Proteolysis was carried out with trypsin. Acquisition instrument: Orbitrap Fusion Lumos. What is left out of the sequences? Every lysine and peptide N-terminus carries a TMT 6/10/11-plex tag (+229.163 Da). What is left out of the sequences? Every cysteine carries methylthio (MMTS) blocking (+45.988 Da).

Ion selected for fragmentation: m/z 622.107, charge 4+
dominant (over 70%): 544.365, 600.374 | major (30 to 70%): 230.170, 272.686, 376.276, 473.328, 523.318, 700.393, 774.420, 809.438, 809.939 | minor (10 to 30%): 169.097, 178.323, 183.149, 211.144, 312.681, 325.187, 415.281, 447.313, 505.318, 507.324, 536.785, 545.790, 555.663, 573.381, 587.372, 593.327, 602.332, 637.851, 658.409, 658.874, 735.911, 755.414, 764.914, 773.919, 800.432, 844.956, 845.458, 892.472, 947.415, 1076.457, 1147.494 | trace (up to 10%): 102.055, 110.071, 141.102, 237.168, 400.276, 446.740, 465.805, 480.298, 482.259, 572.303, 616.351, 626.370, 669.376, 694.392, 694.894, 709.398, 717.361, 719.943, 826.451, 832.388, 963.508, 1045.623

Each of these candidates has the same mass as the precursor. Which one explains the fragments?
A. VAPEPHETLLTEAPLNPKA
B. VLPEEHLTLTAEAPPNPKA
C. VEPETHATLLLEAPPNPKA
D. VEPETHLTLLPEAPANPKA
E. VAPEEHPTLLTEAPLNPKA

Candidate E. Matched b and y ions by option: 12 for A, 5 for B, 4 for C, 4 for D and 15 for E.

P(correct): 0.99
Interpreted peaks:
y(3)+ 544.365
b(13)++ 13C 809.939
whole tag 230.170
b(13)++ 809.438
b(11)-H2O++ 700.393
y(3)++ 272.686
b(12)++ 13C 774.420
y(2)+ 447.313
b(10)++ 658.874
b(12)++ 773.919
b(6)+ 892.472
b(9)++ 602.332
internal PLN 325.187
b(12)-H2O++ 764.914
b(9)-H2O++ 593.327
b(8)++ 545.790
b(8)-H2O++ 536.785
y(4)+ 658.409
b(5)+ 755.414
b(13)-H2O++ 800.432
b(11)++ 709.398
b(6)++ 446.740
imm. H 110.071
b(2)+ 400.276
b(4)+ 626.370
imm. E 102.055